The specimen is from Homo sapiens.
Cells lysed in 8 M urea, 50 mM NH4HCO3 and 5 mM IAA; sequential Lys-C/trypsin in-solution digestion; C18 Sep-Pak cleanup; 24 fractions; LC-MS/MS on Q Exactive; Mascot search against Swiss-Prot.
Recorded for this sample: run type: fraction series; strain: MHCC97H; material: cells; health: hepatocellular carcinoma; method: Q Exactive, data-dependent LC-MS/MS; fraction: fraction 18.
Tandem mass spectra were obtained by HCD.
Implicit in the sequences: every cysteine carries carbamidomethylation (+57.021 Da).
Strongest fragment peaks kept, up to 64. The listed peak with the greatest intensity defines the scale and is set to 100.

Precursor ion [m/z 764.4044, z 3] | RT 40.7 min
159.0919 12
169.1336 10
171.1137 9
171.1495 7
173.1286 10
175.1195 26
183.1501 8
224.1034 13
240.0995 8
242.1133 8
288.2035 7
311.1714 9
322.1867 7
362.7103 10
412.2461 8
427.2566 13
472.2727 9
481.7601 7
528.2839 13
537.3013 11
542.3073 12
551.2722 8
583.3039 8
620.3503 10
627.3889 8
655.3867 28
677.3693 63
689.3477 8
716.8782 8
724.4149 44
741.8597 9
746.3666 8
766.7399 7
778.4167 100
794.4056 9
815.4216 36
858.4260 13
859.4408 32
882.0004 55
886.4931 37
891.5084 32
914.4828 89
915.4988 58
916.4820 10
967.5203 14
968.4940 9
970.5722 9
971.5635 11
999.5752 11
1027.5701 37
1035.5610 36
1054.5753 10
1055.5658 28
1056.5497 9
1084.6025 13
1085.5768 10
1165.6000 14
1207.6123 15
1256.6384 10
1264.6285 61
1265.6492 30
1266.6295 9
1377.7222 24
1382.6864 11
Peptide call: RGITNLCVIGGDGSLTGANLFR, 0.99
Modified residues: only the fixed ones
Molecular formula: C97H163N31O31S
Monoisotopic mass: 2290.1852 Da
Precursor mass error: +2.7 ppm
Backbone bonds with an ion: 13 of 21
Taxon: Homo sapiens
Stretches of unproven order: R1-N5, G11-D12, G13-S14, A18-L20
Annotation: int(GI) at 171.1137 | y1 at 175.1195 | y2 at 322.1867 | b5 at 542.3073 | y5 at 620.3503 | a6 at 627.3889 | b6 at 655.3867 | y6 at 677.3693 | y14++ at 689.3477 | y7 at 778.4167 | b7 at 815.4216 | a8 at 886.4931 | y8 at 891.5084 | b8 at 914.4828 | a9 at 999.5752 | b9 at 1027.5701 | y10 at 1035.5610 | b10 at 1084.6025 | y12 at 1207.6123 | b12 at 1256.6384 | y13 at 1264.6285 | y14 at 1377.7222 | b14-H2O at 1382.6864